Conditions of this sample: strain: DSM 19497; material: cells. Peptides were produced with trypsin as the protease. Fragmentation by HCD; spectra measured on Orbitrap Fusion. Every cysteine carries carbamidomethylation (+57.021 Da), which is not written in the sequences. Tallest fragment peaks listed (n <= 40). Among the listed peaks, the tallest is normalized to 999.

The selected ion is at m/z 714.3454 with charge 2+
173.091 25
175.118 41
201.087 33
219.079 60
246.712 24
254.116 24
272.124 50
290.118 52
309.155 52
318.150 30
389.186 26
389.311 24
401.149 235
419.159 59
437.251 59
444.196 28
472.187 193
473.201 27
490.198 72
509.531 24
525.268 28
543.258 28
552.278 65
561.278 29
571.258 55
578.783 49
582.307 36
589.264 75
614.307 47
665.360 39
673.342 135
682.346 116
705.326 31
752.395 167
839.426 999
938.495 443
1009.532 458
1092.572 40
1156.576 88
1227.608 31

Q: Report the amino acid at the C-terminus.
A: The residue is arginine (R).

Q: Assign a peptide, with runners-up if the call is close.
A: EAAM(+15.99)AVSSLDYVR, firm

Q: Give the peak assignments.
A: y7 at 839.426, y9 at 1009.532, y8 at 938.495, b4-H2O at 401.149, b5-H2O at 472.187, y6 at 752.395, precursor-CH4SO^2 at 682.346, y10 at 1156.576, b6 at 589.264, b5 at 490.198, y4 at 552.278, int. AM(+15.99) at 219.079, b4 at 419.159, y3 at 437.251, b6-H2O at 571.258, int. AAM(+15.99) at 290.118, b3 at 272.124, y10^2 at 578.783, y11^2 at 614.307, y1 at 175.118, y10-CH4SO at 1092.572, y5 at 665.360, y11-CH4SO^2 at 582.307, b2 at 201.087, y11 at 1227.608, int. M(+15.99)AV at 318.150, b6-CH4SO at 525.268, int. AM(+15.99)AV at 389.186, a2 at 173.091, b3-H2O at 254.116